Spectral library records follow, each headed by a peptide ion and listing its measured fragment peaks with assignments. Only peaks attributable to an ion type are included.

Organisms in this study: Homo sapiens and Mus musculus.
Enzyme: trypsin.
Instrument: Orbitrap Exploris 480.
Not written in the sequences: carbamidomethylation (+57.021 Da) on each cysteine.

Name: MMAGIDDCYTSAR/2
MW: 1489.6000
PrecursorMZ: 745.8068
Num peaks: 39
129.065 3 internal AG
136.076 2 Imm-Y
143.118 11 internal GI-CO
171.113 4 internal GI
175.090 6 internal MA-CO
175.119 19 y1
203.084 7 internal MA
235.093 79 a2
242.150 7 internal AGI
246.156 6 y2
260.106 17 internal MAG
263.088 45 b2
286.139 3 internal GID
333.188 10 y3
334.125 15 b3
357.176 5 internal AGID
373.190 4 internal MAGI
391.094 4 internal DDC
391.146 11 b4
417.209 3 y4-NH3
425.147 1 internal CYT
434.235 15 y4
580.274 2 y5-NH3
597.299 13 y5
739.317 1 y6-H2O
740.305 2 y6-NH3
757.328 47 y6
854.341 2 y7-H2O
855.331 2 y7-NH3
872.354 44 y7
969.371 4 y8-H2O
970.361 3 y8-NH3
987.381 100 y8
1100.466 19 y9
1139.470 2 y10-H2O
1157.487 63 y10
1210.513 4 y11-H2O
1228.524 85 y11
1359.566 10 y12
Confidence: 0.99

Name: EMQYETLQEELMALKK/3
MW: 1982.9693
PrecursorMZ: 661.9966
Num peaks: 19
129.102 88 y1-H2O
136.075 100 Imm-Y
147.113 32 y1
233.095 42 a2
243.080 37 b2-H2O
275.207 33 y2
371.138 61 b3-H2O
459.329 24 y4
536.296 16 y9-H2O++
536.790 19 y9-NH3++
590.369 24 y5
601.844 14 y10++
703.452 28 y6
832.494 25 y7
961.534 47 y8
1071.589 41 y9-H2O
1072.577 36 y9-NH3
1089.597 36 y9
1303.729 18 y11
Confidence: 0.98